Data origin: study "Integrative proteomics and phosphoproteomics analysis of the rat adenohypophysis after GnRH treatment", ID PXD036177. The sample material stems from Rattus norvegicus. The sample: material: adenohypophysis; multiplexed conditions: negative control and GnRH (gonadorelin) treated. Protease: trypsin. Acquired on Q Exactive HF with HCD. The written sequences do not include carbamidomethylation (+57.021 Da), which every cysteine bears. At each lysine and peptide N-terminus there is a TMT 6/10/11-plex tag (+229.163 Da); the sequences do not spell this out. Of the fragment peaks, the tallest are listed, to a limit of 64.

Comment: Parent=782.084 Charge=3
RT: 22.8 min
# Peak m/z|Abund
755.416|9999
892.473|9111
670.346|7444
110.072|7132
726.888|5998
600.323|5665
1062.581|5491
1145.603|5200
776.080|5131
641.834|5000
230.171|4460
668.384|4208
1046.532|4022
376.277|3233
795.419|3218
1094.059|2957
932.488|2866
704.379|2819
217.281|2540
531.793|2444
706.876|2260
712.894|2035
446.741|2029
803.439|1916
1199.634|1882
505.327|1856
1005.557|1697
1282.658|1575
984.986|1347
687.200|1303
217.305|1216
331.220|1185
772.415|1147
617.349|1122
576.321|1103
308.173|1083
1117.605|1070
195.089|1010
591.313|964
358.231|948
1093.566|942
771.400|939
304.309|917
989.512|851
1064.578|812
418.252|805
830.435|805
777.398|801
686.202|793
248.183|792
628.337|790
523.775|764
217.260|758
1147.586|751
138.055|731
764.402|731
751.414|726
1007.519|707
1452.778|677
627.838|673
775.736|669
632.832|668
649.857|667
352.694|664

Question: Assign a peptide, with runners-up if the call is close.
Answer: TSSAQVEGGVHGLHSYEK [firm, 99%]

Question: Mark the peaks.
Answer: imm H 110.072, internal HG 195.089, cleaved tag 230.171, internal HGL 308.173, b1 331.220, y1 376.277, b2 418.252, y5++ 446.741, y7++ 531.793, b4 576.321, y8-H2O++ 591.313, y8++ 600.323, b11-H2O++ 632.832, b11++ 641.834, y9++ 649.857, y3 668.384, b12++ 670.346, b5 704.379, y11++ 706.876, b13++ 726.888, y4 755.416, y12++ 771.400, precursor-H2O+++ 776.080, b14++ 795.419, y5 892.473, b7 932.488, b17++ 984.986, b8 989.512, y6 1005.557, y17++ 1007.519, b9 1046.532, y7 1062.581, a10 1117.605, b10 1145.603, y8 1199.634, b11 1282.658, b13 1452.778

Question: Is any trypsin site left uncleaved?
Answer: There are none.

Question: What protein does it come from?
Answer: Inosine-5'-monophosphate dehydrogenase 2 (Impdh2, E9PU28), residues 494 to 511.

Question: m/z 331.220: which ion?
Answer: It is b1 at m/z 331.220: the first residue (T), charge 1+.